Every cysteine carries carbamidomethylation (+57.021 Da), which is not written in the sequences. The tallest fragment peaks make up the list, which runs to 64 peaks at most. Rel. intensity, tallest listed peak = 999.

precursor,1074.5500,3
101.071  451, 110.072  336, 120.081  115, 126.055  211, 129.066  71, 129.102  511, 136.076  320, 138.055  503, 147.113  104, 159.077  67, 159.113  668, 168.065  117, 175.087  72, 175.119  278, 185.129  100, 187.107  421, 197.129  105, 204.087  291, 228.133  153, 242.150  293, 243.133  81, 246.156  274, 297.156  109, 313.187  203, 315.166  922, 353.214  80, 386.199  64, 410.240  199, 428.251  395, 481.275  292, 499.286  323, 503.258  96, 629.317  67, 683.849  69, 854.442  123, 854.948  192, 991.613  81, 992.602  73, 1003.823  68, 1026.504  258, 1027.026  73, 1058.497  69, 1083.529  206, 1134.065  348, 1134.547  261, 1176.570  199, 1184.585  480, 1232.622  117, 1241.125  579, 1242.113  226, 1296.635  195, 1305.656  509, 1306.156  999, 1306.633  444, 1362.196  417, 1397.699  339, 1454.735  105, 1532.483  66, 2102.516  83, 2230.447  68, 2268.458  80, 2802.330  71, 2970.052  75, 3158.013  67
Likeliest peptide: SVQLAIEITTNSQEAAAKHEAQRLEQEAR
Confidence in the match: fairly high
Not ruled out: none in contention
Calculated monoisotopic mass: 3220.6436 Da
Explained intensity: 68%
Protein match: Major vault protein (MVP, Q14764)
Taxon: Homo sapiens
Precursor neutral mass: 3220.628 Da
Fragment matches: Imm-Q (101.071), Imm-H (110.072), a2 (159.113), y1 (175.119), internal LA (185.129), b2 (187.107), internal VQ (228.133), internal QL (242.150), internal IE (243.133), y2 (246.156), b3-H2O (297.156), internal QLA (313.187), b3 (315.166), b4-H2O (410.240), b4 (428.251), b5-H2O (481.275), b5 (499.286), y4 (503.258), y11^2 (683.849), y15^2 (854.442), y15^2 isotope (854.948), y18^2 (1026.504), y19^2 (1083.529), y20^2 (1134.065), y21^2 (1184.585), y22-NH3^2 (1232.622), y22^2 (1241.125), y23-H2O^2 (1296.635), y23^2 (1305.656), y23^2 isotope (1306.156), y24^2 (1362.196), y25^2 (1397.699)

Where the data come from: The material is from Homo sapiens. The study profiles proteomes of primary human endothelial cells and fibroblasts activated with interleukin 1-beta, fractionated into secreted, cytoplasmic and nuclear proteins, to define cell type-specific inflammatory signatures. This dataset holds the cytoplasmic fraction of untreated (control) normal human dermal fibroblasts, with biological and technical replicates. Conditions of this sample: material: primary fibroblasts; treatment: untreated control; extract: cytoplasmic fraction; method: LC-MS/MS data-dependent, Q Exactive, label-free. Proteolysis: trypsin. The data were collected using HCD fragmentation.